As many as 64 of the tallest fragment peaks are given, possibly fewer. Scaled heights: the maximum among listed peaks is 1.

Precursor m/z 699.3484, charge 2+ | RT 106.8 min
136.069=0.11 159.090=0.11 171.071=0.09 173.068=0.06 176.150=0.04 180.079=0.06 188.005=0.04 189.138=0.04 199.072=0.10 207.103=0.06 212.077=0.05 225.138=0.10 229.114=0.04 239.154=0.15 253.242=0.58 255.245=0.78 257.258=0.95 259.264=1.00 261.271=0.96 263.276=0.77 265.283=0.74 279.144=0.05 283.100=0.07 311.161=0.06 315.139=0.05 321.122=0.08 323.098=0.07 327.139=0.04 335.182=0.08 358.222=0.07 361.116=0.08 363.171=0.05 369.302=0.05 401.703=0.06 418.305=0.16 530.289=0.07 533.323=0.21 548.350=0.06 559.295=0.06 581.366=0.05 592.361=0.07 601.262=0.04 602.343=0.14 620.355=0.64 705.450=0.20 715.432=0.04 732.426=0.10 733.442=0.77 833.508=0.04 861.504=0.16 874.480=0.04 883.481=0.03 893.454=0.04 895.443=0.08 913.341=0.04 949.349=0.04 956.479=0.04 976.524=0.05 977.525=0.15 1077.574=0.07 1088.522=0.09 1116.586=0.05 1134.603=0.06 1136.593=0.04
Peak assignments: y3 at 321.122, b1 at 418.305, b2 at 533.323, b3 at 620.355, b4 at 733.442, b5 at 861.504, b6 at 976.524, b7 at 1077.574, b8 at 1134.603, b3-H2O at 602.343, b4-H2O at 715.432, b8-H2O at 1116.586, a3 at 592.361, a4 at 705.450, a5 at 833.508
Candidate: [+304.2071]-LDSLQDTGMN
Chance of being right: 99%
Alternative assignments: none found
PTMs: a TMTpro tag on the N-terminus | Molecular formula: C51[13C]7H97N13[15N]2O22S | Calculated monoisotopic mass: 1396.6829 Da | Precursor mass error: -0.5 ppm | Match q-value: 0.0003 | Observed mass: 1396.682 Da | Order taken from the database: M9-N10

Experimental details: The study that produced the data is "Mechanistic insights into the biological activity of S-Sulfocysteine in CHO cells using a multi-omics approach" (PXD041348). The material is from Cricetulus griseus. Sample conditions: run type: fraction series; strain: CHO-K1 GS; material: cells; extract: tryptic peptides, high pH reversed-phase fraction; fraction: fraction 1. The peptides result from digestion with trypsin. Tandem mass spectra were obtained on timsTOF Pro.